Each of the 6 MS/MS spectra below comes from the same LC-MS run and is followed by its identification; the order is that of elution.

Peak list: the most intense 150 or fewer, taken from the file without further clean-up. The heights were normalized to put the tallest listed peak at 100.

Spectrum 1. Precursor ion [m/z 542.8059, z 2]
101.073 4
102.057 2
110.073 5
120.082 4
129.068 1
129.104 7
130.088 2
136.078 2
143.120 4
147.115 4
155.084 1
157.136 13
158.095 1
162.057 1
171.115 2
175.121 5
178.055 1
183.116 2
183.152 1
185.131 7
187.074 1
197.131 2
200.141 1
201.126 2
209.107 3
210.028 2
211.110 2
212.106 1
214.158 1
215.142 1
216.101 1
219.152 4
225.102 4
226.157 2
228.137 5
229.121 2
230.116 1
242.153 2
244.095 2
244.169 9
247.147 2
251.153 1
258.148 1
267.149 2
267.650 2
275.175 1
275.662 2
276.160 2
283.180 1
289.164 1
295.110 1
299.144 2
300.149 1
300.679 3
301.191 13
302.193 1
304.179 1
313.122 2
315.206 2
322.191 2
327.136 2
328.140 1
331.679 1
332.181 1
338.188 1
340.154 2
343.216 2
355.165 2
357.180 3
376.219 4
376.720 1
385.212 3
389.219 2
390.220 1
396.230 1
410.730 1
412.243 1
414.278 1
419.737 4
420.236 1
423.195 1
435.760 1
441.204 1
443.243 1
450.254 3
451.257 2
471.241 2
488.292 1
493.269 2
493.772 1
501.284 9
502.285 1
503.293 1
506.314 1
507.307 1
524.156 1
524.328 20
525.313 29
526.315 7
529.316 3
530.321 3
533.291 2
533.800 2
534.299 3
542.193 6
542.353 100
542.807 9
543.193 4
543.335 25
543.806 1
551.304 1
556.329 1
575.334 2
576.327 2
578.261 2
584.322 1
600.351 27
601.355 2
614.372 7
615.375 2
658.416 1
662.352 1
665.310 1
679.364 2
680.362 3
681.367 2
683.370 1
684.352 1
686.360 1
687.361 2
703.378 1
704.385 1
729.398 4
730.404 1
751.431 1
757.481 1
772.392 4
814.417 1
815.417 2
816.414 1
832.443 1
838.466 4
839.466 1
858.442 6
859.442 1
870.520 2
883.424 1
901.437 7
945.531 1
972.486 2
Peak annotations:
* 110.073 = imm H
* 120.082 = imm F
* 158.095 = y1-17
* 175.121 = y1
* 219.152 = a2
* 247.147 = b2
* 343.216 = y3
* 376.219 = y7^2
* 376.720 = y7^2 isotope
* 410.730 = y8-18^2
* 419.737 = y8^2
* 420.236 = y8^2 isotope
* 443.243 = a4
* 471.241 = b4
* 493.269 = y9^2
* 493.772 = y9^2 isotope
* 501.284 = y5
* 502.285 = y5 isotope
* 533.800 = p-18^2
* 542.807 = p^2
* 556.329 = a5
* 584.322 = b5
* 614.372 = y6
* 615.375 = y6 isotope
* 751.431 = y7
* 838.466 = y8
* 839.466 = y8 isotope
Ranking:
1) VFSHLGTPAR (confidence 0.99)
Likely co-fragmented peptide: HALQTQLQQSVNQK (3+), giving y1 147.115, b2 209.107, y2 275.175, b3 322.191, y3 389.219, b4 450.254, y4 488.292, b5 551.304, b6 679.364, y6 703.378

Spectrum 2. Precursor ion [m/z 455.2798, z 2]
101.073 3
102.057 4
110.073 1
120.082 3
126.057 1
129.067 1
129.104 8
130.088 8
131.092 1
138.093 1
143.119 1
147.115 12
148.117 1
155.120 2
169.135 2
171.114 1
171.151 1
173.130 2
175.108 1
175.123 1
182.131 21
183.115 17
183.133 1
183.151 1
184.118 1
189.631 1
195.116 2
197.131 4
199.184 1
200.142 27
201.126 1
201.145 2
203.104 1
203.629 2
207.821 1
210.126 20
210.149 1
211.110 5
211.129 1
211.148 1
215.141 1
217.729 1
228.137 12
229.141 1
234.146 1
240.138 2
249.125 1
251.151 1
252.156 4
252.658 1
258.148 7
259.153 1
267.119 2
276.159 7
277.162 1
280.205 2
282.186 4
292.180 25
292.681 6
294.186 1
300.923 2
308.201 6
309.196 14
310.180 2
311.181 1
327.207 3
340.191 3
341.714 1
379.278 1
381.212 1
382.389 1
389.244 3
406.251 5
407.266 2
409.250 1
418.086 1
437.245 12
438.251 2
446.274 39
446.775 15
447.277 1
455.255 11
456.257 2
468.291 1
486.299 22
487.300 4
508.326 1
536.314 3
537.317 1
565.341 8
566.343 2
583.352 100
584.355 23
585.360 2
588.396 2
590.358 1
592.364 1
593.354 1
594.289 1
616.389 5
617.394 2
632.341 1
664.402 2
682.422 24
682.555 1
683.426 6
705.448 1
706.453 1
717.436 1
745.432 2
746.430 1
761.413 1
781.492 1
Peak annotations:
* 101.073 = a1
* 102.057 = imm E
* 129.104 = y1-18
* 130.088 = y1-17
* 131.092 = y1-17 isotope
* 147.115 = y1
* 148.117 = y1 isotope
* 169.135 = internal-VP-28
* 183.151 = internal-PL-28
* 195.116 = internal-PP
* 197.131 = internal-VP
* 200.142 = a2
* 201.145 = a2 isotope
* 210.126 = b2-18
* 211.110 = b2-17
* 211.129 = b2-18 isotope
* 211.148 = internal-PL
* 228.137 = b2
* 229.141 = b2 isotope
* 258.148 = y2-18
* 259.153 = y2-18 isotope
* 276.159 = y2
* 277.162 = y2 isotope
* 292.180 = y5^2
* 292.681 = y5^2 isotope
* 294.186 = internal-VPP
* 308.201 = internal-PPL
* 309.196 = b3-18
* 310.180 = b3-17
* 311.181 = b3-17 isotope
* 327.207 = b3
* 340.191 = internal-PLE
* 341.714 = y6^2
* 389.244 = y3
* 406.251 = b4-18
* 437.245 = internal-PPLE
* 438.251 = internal-PPLE isotope
* 446.274 = p-18^2
* 446.775 = p-18^2 isotope
* 447.277 = p-18^2 2nd isotope
* 468.291 = y4-18
* 486.299 = y4
* 487.300 = y4 isotope
* 565.341 = y5-18
* 566.343 = y5-18 isotope
* 583.352 = y5
* 584.355 = y5 isotope
* 585.360 = y5 2nd isotope
* 616.389 = b6-18
* 617.394 = b6-18 isotope
* 682.422 = y6
* 683.426 = y6 isotope
* 745.432 = b7-18
* 746.430 = b7-18 isotope
* 781.492 = y7
Ranking:
1) QVVPPLEK (confidence 0.99)

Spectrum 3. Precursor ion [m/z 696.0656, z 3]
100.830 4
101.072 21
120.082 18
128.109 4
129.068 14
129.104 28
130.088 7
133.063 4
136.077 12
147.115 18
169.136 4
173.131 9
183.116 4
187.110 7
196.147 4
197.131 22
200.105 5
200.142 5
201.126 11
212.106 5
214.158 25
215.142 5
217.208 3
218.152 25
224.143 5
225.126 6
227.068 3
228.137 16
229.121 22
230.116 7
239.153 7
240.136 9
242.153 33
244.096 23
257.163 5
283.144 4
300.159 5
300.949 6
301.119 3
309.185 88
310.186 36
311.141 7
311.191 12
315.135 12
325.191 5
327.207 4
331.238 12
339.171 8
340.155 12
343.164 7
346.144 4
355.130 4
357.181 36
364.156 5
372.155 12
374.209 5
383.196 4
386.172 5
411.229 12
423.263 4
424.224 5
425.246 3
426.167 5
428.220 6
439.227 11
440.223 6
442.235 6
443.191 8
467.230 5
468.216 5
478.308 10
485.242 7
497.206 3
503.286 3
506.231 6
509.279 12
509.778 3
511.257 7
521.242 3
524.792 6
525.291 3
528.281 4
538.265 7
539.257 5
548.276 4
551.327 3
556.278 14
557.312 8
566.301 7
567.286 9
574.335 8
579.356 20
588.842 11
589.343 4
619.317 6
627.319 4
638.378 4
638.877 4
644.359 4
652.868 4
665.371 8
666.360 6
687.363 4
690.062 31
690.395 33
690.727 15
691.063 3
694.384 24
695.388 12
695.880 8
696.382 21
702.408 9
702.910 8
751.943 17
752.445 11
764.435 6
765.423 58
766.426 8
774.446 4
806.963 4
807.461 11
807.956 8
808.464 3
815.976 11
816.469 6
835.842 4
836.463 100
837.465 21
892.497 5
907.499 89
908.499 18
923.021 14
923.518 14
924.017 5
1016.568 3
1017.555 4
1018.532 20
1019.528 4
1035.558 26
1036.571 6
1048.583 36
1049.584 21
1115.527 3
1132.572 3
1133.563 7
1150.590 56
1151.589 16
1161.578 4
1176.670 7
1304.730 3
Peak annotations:
* 101.072 = a1
* 129.104 = y1-18
* 130.088 = y1-17
* 136.077 = imm Y
* 147.115 = y1
* 214.158 = a2
* 224.143 = b2-18
* 225.126 = b2-17
* 242.153 = b2
* 327.207 = internal-VQV
* 339.171 = b3-18
* 340.155 = b3-17
* 343.164 = internal-DVQ
* 357.181 = b3
* 423.263 = y3
* 439.227 = b4-17
* 442.235 = internal-DVQV
* 524.792 = y9^2
* 525.291 = y9^2 isotope
* 551.327 = y4
* 566.301 = b5-18
* 567.286 = b5-17
* 588.842 = y10^2
* 589.343 = y10^2 isotope
* 644.359 = y11-17^2
* 652.868 = y11^2
* 665.371 = b6-18
* 666.360 = b6-17
* 690.062 = p-18^3
* 690.395 = p-18^3 isotope
* 690.727 = p-18^3 2nd isotope
* 691.063 = p-18^3 3rd isotope
* 702.408 = y12^2
* 702.910 = y12^2 isotope
* 751.943 = y13^2
* 752.445 = y13^2 isotope
* 764.435 = b7-18
* 765.423 = b7-17
* 766.426 = b7-17 isotope
* 806.963 = y14-18^2
* 807.461 = y14-17^2
* 807.956 = y14-17^2 isotope
* 808.464 = y14-17^2 2nd isotope
* 815.976 = y14^2
* 892.497 = b8-18
* 923.021 = y16^2
* 923.518 = y16^2 isotope
* 924.017 = y16^2 2nd isotope
* 1048.583 = y9
* 1049.584 = y9 isotope
* 1176.670 = y10
* 1304.730 = y11
Ranking:
1) QIDVQVVQKPETAVQLYK (confidence 0.90)

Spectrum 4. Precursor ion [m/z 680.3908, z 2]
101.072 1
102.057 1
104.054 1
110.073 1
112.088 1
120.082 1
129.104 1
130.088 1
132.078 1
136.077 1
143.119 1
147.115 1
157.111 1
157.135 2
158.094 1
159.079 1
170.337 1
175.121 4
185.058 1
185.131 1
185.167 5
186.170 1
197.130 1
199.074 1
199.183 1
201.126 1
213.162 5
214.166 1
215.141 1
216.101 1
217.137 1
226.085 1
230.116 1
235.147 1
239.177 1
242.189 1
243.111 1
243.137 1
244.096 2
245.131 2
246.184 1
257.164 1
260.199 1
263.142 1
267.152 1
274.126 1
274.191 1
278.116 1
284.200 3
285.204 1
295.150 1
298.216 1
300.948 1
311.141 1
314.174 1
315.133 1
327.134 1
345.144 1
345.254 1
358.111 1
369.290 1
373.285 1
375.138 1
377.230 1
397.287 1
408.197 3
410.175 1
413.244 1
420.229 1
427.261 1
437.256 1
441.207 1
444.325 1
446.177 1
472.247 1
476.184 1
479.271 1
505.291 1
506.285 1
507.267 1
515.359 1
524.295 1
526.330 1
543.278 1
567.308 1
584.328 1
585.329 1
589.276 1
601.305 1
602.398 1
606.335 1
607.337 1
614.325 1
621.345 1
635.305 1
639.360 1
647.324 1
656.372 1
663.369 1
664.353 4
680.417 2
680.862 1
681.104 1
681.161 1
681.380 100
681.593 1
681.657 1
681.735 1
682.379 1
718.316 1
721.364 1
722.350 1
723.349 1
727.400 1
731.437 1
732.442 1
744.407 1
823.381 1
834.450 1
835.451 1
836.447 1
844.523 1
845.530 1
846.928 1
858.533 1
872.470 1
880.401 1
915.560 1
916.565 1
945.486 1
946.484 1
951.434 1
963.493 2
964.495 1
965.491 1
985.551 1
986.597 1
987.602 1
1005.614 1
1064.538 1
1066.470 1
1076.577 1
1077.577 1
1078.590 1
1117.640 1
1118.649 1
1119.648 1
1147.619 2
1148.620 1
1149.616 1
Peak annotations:
* 101.072 = imm Q
* 102.057 = imm E
* 104.054 = imm M
* 129.104 = y1-18
* 130.088 = y1-17
* 147.115 = y1
* 185.167 = a2
* 186.170 = a2 isotope
* 213.162 = b2
* 214.166 = b2 isotope
* 246.184 = y2
* 284.200 = b3
* 285.204 = b3 isotope
* 298.216 = internal-LAI
* 314.174 = internal-AIE
* 327.134 = internal-DTQ-18
* 345.144 = internal-DTQ
* 369.290 = a4
* 377.230 = y3
* 397.287 = b4
* 427.261 = internal-LAIE
* 476.184 = internal-DTQM
* 505.291 = y4
* 526.330 = b5
* 606.335 = y5
* 607.337 = y5 isotope
* 721.364 = y6
* 834.450 = y7
* 835.451 = y7 isotope
* 836.447 = y7 2nd isotope
* 945.486 = y8-18
* 946.484 = y8-18 isotope
* 963.493 = y8
* 964.495 = y8 isotope
* 965.491 = y8 2nd isotope
* 1076.577 = y9
* 1077.577 = y9 isotope
* 1078.590 = y9 2nd isotope
* 1147.619 = y10
* 1148.620 = y10 isotope
* 1149.616 = y10 2nd isotope
Ranking:
1) VLAIEIDTQMVK (confidence 0.99)
Likely co-fragmented peptide: NEMAALESAALIK (2+), giving b2 244.096, y2 260.199, y3 373.285, b3 375.138, y4 444.325, b4 446.177, y5 515.359, y6 602.398, y7 731.437, y8 844.523, y9 915.560, y10 986.597, y11 1117.640

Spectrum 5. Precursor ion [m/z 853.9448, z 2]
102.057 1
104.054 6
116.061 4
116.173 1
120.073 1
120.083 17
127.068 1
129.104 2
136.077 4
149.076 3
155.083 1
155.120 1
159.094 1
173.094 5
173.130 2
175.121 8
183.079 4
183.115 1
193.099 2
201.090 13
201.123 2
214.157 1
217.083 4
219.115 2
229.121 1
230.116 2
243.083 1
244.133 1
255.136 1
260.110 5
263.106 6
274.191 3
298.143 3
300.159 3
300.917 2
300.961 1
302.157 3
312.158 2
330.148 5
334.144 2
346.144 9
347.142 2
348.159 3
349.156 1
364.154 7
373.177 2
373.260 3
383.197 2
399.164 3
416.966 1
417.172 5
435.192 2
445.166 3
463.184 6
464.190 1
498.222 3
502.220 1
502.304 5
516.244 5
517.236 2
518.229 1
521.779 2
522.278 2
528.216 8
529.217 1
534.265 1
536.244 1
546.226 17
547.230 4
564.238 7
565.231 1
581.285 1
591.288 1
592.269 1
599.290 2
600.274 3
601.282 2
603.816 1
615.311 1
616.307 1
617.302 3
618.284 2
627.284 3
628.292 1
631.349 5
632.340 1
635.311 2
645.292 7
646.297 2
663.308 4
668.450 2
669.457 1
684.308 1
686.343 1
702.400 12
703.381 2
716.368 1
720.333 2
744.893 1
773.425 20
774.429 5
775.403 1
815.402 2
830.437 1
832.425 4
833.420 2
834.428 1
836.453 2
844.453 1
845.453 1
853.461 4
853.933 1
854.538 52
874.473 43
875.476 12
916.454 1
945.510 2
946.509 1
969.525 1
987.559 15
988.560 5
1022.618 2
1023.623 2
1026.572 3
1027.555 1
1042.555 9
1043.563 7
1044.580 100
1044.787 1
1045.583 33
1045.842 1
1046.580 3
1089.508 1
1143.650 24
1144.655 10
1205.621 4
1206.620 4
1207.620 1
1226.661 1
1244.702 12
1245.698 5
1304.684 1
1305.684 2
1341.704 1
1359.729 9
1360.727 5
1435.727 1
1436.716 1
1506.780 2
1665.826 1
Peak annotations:
* 102.057 = a1
* 120.083 = imm F
* 173.094 = a2
* 175.121 = y1
* 183.079 = b2-18
* 201.090 = b2
* 217.083 = internal-DT
* 219.115 = internal-AF
* 229.121 = internal-EV
* 244.133 = internal-TAA
* 263.106 = internal-FD
* 274.191 = y2
* 330.148 = b3-18
* 334.144 = internal-AFD
* 346.144 = internal-FDT-18
* 348.159 = b3
* 364.154 = internal-FDT
* 373.177 = internal-DTVG
* 373.260 = y3
* 435.192 = a4
* 463.184 = b4
* 464.190 = b4 isotope
* 502.304 = y4
* 536.244 = a5
* 546.226 = b5-18
* 547.230 = b5-18 isotope
* 564.238 = b5
* 631.349 = y5
* 635.311 = a6
* 645.292 = b6-18
* 646.297 = b6-18 isotope
* 663.308 = b6
* 720.333 = b7
* 744.893 = y14-18^2
* 773.425 = y7
* 774.429 = y7 isotope
* 815.402 = b8-18
* 874.473 = y8
* 875.476 = y8 isotope
* 916.454 = b9-18
* 987.559 = y9
* 988.560 = y9 isotope
* 1026.572 = y10-18
* 1027.555 = y10-17
* 1044.580 = y10
* 1045.583 = y10 isotope
* 1046.580 = y10 2nd isotope
* 1143.650 = y11
* 1144.655 = y11 isotope
* 1244.702 = y12
* 1245.698 = y12 isotope
* 1359.729 = y13
* 1360.727 = y13 isotope
Ranking:
1) EAFDTVGLTAAEEVVR (confidence 0.99)

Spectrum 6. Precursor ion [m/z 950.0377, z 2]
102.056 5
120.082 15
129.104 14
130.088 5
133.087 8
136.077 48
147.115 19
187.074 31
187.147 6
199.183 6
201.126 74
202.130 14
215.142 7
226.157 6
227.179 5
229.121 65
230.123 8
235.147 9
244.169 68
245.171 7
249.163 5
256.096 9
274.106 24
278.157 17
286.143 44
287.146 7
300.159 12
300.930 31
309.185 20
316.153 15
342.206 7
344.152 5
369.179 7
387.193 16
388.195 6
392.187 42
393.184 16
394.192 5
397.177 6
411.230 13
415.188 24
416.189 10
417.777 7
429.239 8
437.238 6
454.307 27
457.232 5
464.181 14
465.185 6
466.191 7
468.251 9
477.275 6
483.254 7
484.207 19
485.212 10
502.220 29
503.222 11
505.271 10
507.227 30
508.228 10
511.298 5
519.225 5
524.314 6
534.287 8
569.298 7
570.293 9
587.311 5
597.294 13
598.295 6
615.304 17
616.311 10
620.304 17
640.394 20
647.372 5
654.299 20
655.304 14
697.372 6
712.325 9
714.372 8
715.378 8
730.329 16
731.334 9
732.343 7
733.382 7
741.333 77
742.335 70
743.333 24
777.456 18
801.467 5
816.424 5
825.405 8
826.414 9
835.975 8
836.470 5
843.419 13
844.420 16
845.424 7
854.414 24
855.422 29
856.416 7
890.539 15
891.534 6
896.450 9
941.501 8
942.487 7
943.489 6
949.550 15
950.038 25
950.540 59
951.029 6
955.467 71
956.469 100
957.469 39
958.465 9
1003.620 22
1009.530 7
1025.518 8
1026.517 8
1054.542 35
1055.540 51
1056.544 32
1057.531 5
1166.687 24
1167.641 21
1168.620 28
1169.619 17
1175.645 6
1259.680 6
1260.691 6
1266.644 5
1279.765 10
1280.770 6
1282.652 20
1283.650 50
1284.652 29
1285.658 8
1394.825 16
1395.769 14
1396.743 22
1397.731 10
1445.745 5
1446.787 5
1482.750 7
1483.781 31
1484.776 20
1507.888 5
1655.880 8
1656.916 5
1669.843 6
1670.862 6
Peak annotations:
* 129.104 = y1-18
* 130.088 = y1-17
* 136.077 = imm Y
* 147.115 = y1
* 201.126 = a2
* 202.130 = a2 isotope
* 226.157 = y2-18
* 229.121 = b2
* 230.123 = b2 isotope
* 244.169 = y2
* 245.171 = y2 isotope
* 342.206 = internal-LDL
* 392.187 = b3
* 437.238 = internal-IHW
* 454.307 = y4
* 477.275 = a4
* 505.271 = b4
* 534.287 = internal-IHWP
* 620.304 = b5
* 640.394 = y5
* 714.372 = b11-18^2
* 715.378 = b6-18
* 733.382 = b6
* 777.456 = y6
* 835.975 = y13^2
* 836.470 = y13^2 isotope
* 890.539 = y7
* 896.450 = b7
* 950.038 = p^2
* 1003.620 = y8
* 1009.530 = b8
* 1166.687 = y9
* 1259.680 = b10
* 1260.691 = b10 isotope
* 1279.765 = y10
* 1280.770 = y10 isotope
* 1445.745 = b11
* 1507.888 = y12
* 1655.880 = b13
Ranking:
1) LDYLDLYLIHWPLPK (confidence 0.99)
Likely co-fragmented peptide: DLGESLDLVTISFNDMK (2+), giving y2 278.157, b3 286.143, y3 393.184, b4 415.188, b5 502.220, y4 507.227, b6 615.304, y5 654.299, b7 730.329, y6 741.333, b8 843.419, y7 854.414, b9 942.487, y8 955.467, y9 1054.542, y11 1282.652

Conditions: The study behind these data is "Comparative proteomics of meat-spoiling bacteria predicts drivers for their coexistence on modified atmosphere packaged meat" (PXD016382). Sample details: material: bacterial cells; medium: meat simulation medium; time: exponential growth phase. Digestion of the proteins employed trypsin. Instrument = Q Exactive HF-X; fragmentation = HCD.